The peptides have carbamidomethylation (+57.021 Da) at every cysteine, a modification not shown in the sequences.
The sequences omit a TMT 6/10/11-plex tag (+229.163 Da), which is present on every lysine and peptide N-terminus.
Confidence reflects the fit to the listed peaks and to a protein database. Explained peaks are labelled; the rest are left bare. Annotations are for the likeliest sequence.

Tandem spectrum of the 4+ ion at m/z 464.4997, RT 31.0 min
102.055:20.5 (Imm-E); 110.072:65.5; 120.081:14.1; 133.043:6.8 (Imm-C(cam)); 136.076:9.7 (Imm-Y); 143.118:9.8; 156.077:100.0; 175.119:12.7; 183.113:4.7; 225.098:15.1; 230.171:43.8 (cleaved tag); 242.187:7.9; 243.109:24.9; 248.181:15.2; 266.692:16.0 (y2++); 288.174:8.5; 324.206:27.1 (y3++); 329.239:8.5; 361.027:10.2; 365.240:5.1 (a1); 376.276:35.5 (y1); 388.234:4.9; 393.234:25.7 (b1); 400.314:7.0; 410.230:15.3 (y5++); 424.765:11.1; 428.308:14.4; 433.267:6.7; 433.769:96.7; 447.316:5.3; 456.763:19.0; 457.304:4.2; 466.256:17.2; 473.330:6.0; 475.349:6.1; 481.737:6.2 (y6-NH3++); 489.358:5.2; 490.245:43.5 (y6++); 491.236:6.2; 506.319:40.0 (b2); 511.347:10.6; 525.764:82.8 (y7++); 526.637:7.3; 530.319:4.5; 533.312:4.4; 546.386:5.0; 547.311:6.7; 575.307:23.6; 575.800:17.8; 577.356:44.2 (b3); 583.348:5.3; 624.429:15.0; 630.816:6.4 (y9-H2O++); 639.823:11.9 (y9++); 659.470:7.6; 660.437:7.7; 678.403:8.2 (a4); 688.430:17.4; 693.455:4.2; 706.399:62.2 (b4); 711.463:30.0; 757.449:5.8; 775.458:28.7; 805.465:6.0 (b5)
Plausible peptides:
1) YLAEVACGDDRK [99%]
Mods: only the fixed ones
Formula: C74[13C]8H133N19[15N]2O25S
Mass error: -0.8 ppm
Matched intensity: 42%
From protein: 14-3-3 protein theta (Ywhaq, P68255)
Residues: 128-139
Species: Rattus norvegicus
Residues the ladder does not order: G8-D9

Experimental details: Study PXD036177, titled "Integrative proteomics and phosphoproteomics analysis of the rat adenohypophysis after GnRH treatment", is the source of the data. Sample origin: Rattus norvegicus. Sample details: material: adenohypophysis; multiplexed conditions: negative control and GnRH (gonadorelin) treated. Digestion enzyme: trypsin. MS/MS on Q Exactive HF, fragmentation by HCD.